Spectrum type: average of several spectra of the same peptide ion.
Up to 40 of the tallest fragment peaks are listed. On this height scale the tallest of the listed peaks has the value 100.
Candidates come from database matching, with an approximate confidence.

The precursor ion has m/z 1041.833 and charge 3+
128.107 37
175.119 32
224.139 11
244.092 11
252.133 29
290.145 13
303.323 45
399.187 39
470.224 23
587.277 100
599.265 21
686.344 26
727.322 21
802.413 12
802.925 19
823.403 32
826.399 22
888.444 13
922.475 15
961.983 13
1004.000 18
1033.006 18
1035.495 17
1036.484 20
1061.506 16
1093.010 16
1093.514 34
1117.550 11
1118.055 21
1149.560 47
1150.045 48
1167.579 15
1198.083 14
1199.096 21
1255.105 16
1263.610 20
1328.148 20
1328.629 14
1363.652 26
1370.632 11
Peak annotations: 128.107 (a1+), 175.119 (y1+), 244.092 (int. NE), 252.133 (b2-H2O+), 290.145 (y2+), 399.187 (b3+), 470.224 (b4+), 587.277 (y5+), 599.265 (b5+), 686.344 (y6+), 727.322 (b6+), 802.413 (y14++), 802.925 (y14++ isotope), 823.403 (y7+), 826.399 (b7+), 888.444 (y16++), 922.475 (y8+), 961.983 (y17++), 1035.495 (y18++), 1036.484 (b9-H2O+), 1093.010 (y19++), 1093.514 (y19++ isotope), 1199.096 (y21++)
Suggested sequence: [+42.0106]-LNEAEQVLDM[+15.9949]FGDHFGLNIVHVPAEDR 0.99
Intensity explained: 61% | Bonds covered: 16 of 26 | Protein: GMP synthase [glutamine-hydrolyzing] (guaA, P04079) | Protein's organism: Escherichia coli

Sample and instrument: The sample was obtained from Escherichia coli. Fragmentation used: HCD.